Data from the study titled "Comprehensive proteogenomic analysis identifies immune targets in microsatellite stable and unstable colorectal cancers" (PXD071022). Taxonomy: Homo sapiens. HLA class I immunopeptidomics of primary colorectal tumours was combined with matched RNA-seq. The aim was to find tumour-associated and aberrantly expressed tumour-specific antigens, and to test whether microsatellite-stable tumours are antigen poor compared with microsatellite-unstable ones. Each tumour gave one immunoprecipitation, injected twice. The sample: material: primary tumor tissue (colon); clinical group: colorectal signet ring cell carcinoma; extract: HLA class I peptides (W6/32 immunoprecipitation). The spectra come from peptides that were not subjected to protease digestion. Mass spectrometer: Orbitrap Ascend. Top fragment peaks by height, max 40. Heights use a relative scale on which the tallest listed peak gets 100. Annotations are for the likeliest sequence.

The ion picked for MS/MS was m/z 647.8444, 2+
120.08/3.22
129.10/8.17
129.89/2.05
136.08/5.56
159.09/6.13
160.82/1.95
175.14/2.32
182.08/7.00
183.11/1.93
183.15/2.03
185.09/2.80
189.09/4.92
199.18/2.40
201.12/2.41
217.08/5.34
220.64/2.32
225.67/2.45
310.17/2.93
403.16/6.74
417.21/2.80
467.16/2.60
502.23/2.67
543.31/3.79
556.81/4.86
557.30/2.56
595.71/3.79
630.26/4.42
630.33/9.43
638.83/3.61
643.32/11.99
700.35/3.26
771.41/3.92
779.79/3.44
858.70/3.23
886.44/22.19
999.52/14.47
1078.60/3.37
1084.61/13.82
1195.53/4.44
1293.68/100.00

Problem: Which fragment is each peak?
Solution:
ion	m/z
y(1) +Y	182.08
y(2) +K	310.17
y(9)	1078.60
b(2) +SE	217.08
b(3) +W	403.16
b(4) +V	502.23
b(5) +K	630.33
a(2)	189.09
imm. Y	136.08
imm. W	159.09

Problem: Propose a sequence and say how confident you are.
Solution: SEWVKAGVQKY (secure)

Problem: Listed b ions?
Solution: b2, b3, b4 and b5.

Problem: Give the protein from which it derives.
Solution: Telomeric repeat-binding factor 2 (TERF2, Q15554), residues 497 to 507.

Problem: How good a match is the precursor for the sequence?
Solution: Since the calculated m/z is 647.8431, the error works out to +1.9 ppm.

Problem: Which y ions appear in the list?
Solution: y1, y2 and y9.